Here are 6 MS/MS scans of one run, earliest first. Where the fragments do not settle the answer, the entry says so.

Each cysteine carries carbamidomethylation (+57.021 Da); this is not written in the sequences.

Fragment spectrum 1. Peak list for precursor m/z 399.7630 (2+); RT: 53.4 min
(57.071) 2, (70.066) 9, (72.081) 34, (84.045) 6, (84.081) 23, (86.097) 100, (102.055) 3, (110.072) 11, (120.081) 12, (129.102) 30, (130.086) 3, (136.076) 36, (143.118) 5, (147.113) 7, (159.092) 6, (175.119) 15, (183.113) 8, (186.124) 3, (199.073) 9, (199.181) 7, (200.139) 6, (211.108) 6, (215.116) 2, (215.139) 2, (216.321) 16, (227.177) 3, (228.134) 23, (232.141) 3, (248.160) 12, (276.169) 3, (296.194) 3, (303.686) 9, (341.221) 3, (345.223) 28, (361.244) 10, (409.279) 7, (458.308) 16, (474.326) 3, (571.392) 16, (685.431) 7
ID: LNLIIGR [almost certain]
Precursor error: -1.1 ppm
Fragment ions:
(57.071) 2 none, (70.066) 9 none, (72.081) 34 none, (84.045) 6 none, (84.081) 23 none, (86.097) 100 imm. L/I, (102.055) 3 none, (110.072) 11 none, (120.081) 12 none, (129.102) 30 none, (130.086) 3 none, (136.076) 36 none, (143.118) 5 none, (147.113) 7 none, (159.092) 6 none, (175.119) 15 y(1), (183.113) 8 none, (186.124) 3 none, (199.073) 9 none, (199.181) 7 internal LI-CO, (200.139) 6 a(2), (211.108) 6 b(2)-NH3, (215.116) 2 y(2)-NH3, (215.139) 2 none, (216.321) 16 none, (227.177) 3 internal LI, (228.134) 23 b(2), (232.141) 3 y(2), (248.160) 12 none, (276.169) 3 none, (296.194) 3 none, (303.686) 9 none, (341.221) 3 b(3), (345.223) 28 y(3), (361.244) 10 none, (409.279) 7 none, (458.308) 16 y(4), (474.326) 3 none, (571.392) 16 y(5), (685.431) 7 y(6)

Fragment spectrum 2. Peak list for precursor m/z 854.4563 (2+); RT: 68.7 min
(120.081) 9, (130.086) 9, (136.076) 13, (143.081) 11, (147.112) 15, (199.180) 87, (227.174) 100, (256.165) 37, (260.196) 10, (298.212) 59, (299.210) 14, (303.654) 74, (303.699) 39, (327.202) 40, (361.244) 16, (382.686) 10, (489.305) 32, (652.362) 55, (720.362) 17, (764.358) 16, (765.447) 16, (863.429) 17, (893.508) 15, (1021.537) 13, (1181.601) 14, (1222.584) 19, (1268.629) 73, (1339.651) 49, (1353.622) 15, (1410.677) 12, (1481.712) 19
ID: ILAAASCQQLYQTLK [almost certain]
Precursor error: -2.6 ppm
Fragment ions:
(120.081) 9 none, (130.086) 9 y(1)-NH3, (136.076) 13 imm. Y, (143.081) 11 internal AA, (147.112) 15 y(1), (199.180) 87 a(2), (227.174) 100 b(2), (256.165) 37 internal LAA, (260.196) 10 y(2), (298.212) 59 b(3), (299.210) 14 none, (303.654) 74 none, (303.699) 39 none, (327.202) 40 internal LAAA, (361.244) 16 y(3), (382.686) 10 none, (489.305) 32 y(4), (652.362) 55 y(5), (720.362) 17 none, (764.358) 16 none, (765.447) 16 y(6), (863.429) 17 none, (893.508) 15 y(7), (1021.537) 13 none, (1181.601) 14 y(9), (1222.584) 19 none, (1268.629) 73 y(10), (1339.651) 49 y(11), (1353.622) 15 none, (1410.677) 12 y(12), (1481.712) 19 none

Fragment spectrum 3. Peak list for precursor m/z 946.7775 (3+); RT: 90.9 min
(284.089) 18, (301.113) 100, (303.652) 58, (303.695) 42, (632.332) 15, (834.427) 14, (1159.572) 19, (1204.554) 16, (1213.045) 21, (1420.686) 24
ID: NGEIDINSFQHYNFLNNWNKENK [about even]
Fragment ions:
(284.089) 18 b(3)-NH3, (301.113) 100 b(3), (303.652) 58 none, (303.695) 42 none, (632.332) 15 y(5), (834.427) 14 none, (1159.572) 19 y(9), (1204.554) 16 y(19)-NH3^2, (1213.045) 21 none, (1420.686) 24 y(11)

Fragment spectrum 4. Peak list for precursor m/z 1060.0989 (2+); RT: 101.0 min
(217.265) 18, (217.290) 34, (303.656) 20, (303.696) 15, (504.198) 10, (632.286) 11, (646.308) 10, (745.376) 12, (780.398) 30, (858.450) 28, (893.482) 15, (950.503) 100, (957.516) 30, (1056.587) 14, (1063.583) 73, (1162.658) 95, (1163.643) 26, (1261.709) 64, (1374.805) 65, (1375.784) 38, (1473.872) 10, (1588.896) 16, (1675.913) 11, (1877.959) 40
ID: IKSDSDVLVVIGIGGSYLGAR [highly likely]
Precursor error: +7.0 ppm
Fragment ions:
(217.265) 18 none, (217.290) 34 none, (303.656) 20 none, (303.696) 15 none, (504.198) 10 none, (632.286) 11 none, (646.308) 10 b(6), (745.376) 12 b(7), (780.398) 30 y(8), (858.450) 28 b(8), (893.482) 15 y(9), (950.503) 100 y(10), (957.516) 30 b(9), (1056.587) 14 b(10), (1063.583) 73 y(11), (1162.658) 95 y(12), (1163.643) 26 none, (1261.709) 64 y(13), (1374.805) 65 y(14), (1375.784) 38 none, (1473.872) 10 y(15), (1588.896) 16 y(16), (1675.913) 11 y(17), (1877.959) 40 none

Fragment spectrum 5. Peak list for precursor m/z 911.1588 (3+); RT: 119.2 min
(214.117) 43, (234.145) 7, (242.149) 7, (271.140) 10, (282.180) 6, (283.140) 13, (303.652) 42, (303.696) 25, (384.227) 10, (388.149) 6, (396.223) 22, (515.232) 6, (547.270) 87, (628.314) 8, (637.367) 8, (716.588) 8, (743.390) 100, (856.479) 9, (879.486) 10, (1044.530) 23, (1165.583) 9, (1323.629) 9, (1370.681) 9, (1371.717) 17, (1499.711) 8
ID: VNVGLPANLLQIEPTQGMIPVPSESK [highly likely]
Precursor error: -2.9 ppm
Fragment ions:
(214.117) 43 b(2), (234.145) 7 y(2), (242.149) 7 internal LQ, (271.140) 10 internal NVG, (282.180) 6 internal LPA, (283.140) 13 internal PAN, (303.652) 42 none, (303.696) 25 none, (384.227) 10 none, (388.149) 6 none, (396.223) 22 internal LPAN, (515.232) 6 none, (547.270) 87 y(5), (628.314) 8 y(12)-H2O^2, (637.367) 8 internal PANLLQ, (716.588) 8 none, (743.390) 100 y(7), (856.479) 9 y(8), (879.486) 10 none, (1044.530) 23 y(10), (1165.583) 9 none, (1323.629) 9 none, (1370.681) 9 y(13), (1371.717) 17 none, (1499.711) 8 y(14)

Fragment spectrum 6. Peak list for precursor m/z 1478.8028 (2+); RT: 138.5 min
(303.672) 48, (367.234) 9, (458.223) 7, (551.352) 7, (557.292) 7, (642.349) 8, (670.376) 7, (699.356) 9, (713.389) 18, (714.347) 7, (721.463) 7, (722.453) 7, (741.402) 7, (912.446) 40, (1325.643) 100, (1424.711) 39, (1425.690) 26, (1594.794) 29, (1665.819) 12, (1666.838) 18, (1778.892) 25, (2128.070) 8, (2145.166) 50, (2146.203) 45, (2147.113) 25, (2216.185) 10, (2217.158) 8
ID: VAGSIEIAAPLGVLAGIVPTTNPTSTTMFK [highly likely]
Precursor error: -2.7 ppm
Fragment ions:
(303.672) 48 none, (367.234) 9 internal PLGV, (458.223) 7 none, (551.352) 7 internal PLGVLA, (557.292) 7 b(6), (642.349) 8 none, (670.376) 7 b(7), (699.356) 9 none, (713.389) 18 none, (714.347) 7 y(6), (721.463) 7 none, (722.453) 7 none, (741.402) 7 b(8), (912.446) 40 y(8), (1325.643) 100 y(12), (1424.711) 39 y(13), (1425.690) 26 none, (1594.794) 29 y(15), (1665.819) 12 y(16), (1666.838) 18 none, (1778.892) 25 none, (2128.070) 8 none, (2145.166) 50 y(21), (2146.203) 45 none, (2147.113) 25 none, (2216.185) 10 y(22), (2217.158) 8 none

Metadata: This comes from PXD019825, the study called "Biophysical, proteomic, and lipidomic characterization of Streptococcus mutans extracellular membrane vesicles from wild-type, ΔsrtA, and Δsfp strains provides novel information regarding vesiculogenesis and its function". The sample derives from Streptococcus mutans serotype C. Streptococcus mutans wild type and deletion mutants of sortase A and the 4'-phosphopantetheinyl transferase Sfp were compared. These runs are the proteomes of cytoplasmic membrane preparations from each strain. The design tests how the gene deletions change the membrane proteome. Recorded for this sample: material: cytoplasmic membrane; medium: Terleckyj defined medium; genotype: wild type. Cleavage enzyme: trypsin. Acquisition was done on Q Exactive HF.